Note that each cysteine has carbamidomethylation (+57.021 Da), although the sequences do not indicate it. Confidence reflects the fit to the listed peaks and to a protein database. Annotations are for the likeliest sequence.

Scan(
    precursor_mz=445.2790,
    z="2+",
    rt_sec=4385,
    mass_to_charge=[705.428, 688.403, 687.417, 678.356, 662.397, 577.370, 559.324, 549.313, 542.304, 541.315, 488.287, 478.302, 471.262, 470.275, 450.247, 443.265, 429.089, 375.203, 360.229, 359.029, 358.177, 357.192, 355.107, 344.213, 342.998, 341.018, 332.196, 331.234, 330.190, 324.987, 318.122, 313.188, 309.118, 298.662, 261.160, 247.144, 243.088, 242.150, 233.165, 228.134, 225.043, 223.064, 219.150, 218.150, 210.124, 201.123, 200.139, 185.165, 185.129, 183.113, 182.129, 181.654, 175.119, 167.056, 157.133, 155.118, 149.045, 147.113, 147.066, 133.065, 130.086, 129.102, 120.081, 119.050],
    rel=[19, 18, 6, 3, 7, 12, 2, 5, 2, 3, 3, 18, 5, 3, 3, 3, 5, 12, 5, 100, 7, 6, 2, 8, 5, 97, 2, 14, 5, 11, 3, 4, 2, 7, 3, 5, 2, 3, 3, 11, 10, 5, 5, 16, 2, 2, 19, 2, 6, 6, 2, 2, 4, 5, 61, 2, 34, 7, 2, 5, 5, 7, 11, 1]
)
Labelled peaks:
m/z 147.113: y1
m/z 218.150: y2
m/z 331.234: y3
m/z 478.302: y4
m/z 577.370: y5
m/z 705.428: y6
m/z 185.129: b2
m/z 313.188: b3
m/z 559.324: b5
m/z 129.102: y1-H2O
m/z 130.086: y1-NH3
m/z 200.139: y2-H2O
m/z 201.123: y2-NH3
m/z 688.403: y6-NH3
m/z 541.315: b5-H2O
m/z 157.133: a2
m/z 332.196: int FLA
m/z 360.229: int VFL
m/z 375.203: int QVF
m/z 488.287: int IQVF
m/z 120.081: imm(F)
Putative peptide: AIQVFLAK (0.99)
Calculated mass: 888.5433 Da
Error: +0.2 ppm
Matched intensity: 38%
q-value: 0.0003
From protein: Conserved protein (Rv3269, P96874)
Protein's organism: Mycobacterium tuberculosis

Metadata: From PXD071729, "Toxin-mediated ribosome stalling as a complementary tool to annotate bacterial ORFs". Organism of origin: Mycobacterium tuberculosis H37Rv. Peptides were generated by digestion with trypsin. MS instrument: Orbitrap Eclipse.